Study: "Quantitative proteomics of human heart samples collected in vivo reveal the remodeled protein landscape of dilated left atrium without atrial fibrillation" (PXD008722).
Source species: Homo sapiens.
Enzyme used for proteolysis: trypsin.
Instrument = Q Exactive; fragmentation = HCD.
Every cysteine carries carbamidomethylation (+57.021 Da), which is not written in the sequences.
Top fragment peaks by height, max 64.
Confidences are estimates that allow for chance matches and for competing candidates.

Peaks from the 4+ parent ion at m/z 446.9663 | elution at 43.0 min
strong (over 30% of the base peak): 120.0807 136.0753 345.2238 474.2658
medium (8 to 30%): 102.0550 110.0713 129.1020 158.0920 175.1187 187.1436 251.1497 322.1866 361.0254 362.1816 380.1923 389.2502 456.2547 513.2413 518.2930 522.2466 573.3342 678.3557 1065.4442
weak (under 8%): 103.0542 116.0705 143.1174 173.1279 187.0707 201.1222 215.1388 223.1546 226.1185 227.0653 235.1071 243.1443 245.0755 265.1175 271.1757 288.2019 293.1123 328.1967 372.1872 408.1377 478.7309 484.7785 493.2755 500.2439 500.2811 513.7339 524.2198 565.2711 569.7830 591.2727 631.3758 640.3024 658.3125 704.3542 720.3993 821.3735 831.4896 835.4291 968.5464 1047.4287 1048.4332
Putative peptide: NKEQGTYEDFVEGLR - 98%
Elemental formula: C77H117N21O28
Source protein: Myosin light chain 4 (MYL4, P12829)
Location: 126-140
Organism: Homo sapiens
Stretches of unproven order: N1-K2, G5-T6
Assignments: 175.1187 [y1]; 288.2019 [y2]; 345.2238 [y3]; 474.2658 [y4]; 573.3342 [y5]; 720.3993 [y6]; 835.4291 [y7]; 243.1443 [b2]; 372.1872 [b3]; 500.2439 [b4]; 658.3125 [b6]; 821.3735 [b7]; 1065.4442 [b9]; 158.0920 [y1-NH3]; 271.1757 [y2-NH3]; 328.1967 [y3-NH3]; 456.2547 [y4-H2O]; 226.1185 [b2-NH3]; 640.3024 [b6-H2O]; 1047.4287 [b9-H2O]; 524.2198 [b9-H2O 2+]; 187.0707 [int EG]; 227.0653 [int ED-H2O]; 245.0755 [int ED]; 265.1175 [int TY]; 293.1123 [int YE]; 408.1377 [int YED]; 102.0550 [Imm-E]; 120.0807 [Imm-F]; 136.0753 [Imm-Y]; 1048.4332 [b9-H2O isotope]
Probable second peptide in the scan: HLEINPDHSIIETLR [z=4] - 251.1497 [b2]; 380.1923 [b3]; 389.2502 [y3]; 493.2755 [b4]; 518.2930 [y4]; 631.3758 [y5]; 831.4896 [y7]; 968.5464 [y8]